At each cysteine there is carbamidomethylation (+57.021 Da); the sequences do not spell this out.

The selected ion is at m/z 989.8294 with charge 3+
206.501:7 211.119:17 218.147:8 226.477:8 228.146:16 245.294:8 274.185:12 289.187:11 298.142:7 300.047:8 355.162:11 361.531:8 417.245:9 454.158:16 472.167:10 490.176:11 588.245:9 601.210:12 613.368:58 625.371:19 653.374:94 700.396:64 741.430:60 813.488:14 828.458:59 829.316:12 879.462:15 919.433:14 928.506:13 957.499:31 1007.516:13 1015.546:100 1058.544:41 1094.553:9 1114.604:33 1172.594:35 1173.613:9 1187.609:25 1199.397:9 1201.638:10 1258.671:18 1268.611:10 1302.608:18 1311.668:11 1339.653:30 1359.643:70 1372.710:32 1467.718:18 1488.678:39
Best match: ARPSQLPEQSSSAQQNGSVSDISPVQAAK
Probability: 99%
Other candidates: nothing close
Elemental formula: C122H203N39O47
Explained intensity: 52%
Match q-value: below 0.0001
Protein: Kinesin-like protein KIF2A (Kif2a, P28740)
Neutral mass: 2966.466 Da
Stretches of unproven order: A1-R2, P3-L6, P7-E8, P24-V25, A28-K29
Fragment matches: 218.147 [y2], 289.187 [y3], 417.245 [y4], 613.368 [y6], 700.396 [y7], 813.488 [y8], 928.506 [y9], 1015.546 [y10], 1114.604 [y11], 1201.638 [y12], 1258.671 [y13], 1372.710 [y14], 228.146 [b2], 653.374 [b6], 879.462 [b8], 1007.516 [b9], 1094.553 [b10], 1268.611 [b12], 1339.653 [b13], 1467.718 [b14], 211.119 [b2-NH3], 1311.668 [a13], 355.162 [int(PEQ)]

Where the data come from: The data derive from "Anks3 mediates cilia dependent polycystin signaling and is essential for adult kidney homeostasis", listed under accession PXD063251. The specimen is from Mus musculus. Recorded for this sample: strain: Pkd1 flox/flox; Pax8rtTA; TetOCre; material: primary kidney cell culture; extract: anti-Anks3 immunoprecipitate, 75 kDa gel band. Proteolytic enzyme: trypsin. Measurements were performed with Q Exactive Plus as the instrument.